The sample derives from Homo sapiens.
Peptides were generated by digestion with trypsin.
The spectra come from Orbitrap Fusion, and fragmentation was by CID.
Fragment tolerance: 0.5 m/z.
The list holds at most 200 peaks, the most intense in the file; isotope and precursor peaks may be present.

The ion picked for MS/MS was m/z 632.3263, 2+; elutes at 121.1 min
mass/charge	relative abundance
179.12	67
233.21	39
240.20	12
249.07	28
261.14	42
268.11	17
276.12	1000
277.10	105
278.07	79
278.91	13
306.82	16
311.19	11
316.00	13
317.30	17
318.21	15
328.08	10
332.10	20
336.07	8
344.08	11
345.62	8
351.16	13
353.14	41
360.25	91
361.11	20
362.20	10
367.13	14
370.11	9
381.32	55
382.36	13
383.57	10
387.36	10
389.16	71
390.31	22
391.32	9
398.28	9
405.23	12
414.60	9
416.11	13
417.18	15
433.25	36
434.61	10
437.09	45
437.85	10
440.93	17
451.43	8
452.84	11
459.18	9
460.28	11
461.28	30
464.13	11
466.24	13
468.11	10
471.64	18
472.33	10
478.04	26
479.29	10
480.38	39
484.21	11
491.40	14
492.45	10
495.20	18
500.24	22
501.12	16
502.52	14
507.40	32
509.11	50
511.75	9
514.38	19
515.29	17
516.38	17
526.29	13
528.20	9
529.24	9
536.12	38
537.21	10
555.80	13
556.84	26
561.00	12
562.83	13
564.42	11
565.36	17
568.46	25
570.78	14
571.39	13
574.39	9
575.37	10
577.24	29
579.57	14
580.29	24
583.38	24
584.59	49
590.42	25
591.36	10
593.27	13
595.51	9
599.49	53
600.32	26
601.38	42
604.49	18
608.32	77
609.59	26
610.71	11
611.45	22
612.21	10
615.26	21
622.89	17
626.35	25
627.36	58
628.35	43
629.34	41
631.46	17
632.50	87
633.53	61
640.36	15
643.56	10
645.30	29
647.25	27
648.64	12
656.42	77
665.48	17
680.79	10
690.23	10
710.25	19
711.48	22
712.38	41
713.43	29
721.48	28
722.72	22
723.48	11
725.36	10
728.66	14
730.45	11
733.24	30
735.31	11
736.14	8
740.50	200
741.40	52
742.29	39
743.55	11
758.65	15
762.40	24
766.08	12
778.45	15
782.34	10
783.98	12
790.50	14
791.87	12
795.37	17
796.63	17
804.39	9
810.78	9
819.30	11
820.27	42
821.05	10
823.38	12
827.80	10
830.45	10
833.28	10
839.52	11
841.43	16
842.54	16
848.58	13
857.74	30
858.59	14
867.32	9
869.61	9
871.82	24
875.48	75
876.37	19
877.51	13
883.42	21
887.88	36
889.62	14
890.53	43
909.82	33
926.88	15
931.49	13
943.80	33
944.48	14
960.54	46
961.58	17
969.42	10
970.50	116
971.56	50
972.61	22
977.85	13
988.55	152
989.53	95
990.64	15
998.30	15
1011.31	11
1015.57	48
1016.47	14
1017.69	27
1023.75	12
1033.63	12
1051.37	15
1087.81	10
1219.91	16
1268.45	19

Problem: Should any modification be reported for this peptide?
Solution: Yes. To report: carbamidomethylation on C11.

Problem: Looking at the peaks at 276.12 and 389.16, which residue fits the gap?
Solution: The spacing of 113.04 matches leucine or isoleucine (L/I), whose residue mass is 113.08.

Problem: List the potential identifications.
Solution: FTPYVGPIIPC[Carbamidomethyl] (almost certain, 99%)

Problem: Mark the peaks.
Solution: 179.12 = y1 +C[Carbamidomethyl], 276.12 = y2 +P, 389.16 = y3 +I, 656.42 = y6 +GPI, 1015.57 = y9 +PYV, 249.07 = b2 +FT, 608.32 = b5 +PYV, 762.40 = b7 +GP, 875.48 = b8 +I, 988.55 = b9 +I, 647.25 = b6-H2O, 970.50 = b9-H2O, 580.29 = a5, 960.54 = a9, 390.31 = y3 isotope, 876.37 = b8 isotope, 971.56 = b9-H2O isotope, 989.53 = b9 isotope, 1016.47 = y9 isotope

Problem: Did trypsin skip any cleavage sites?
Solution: None present.

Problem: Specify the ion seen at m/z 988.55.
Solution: Ion b9 is the peak at m/z 988.55: the first 9 residues (FTPYVGPII), charge 1+.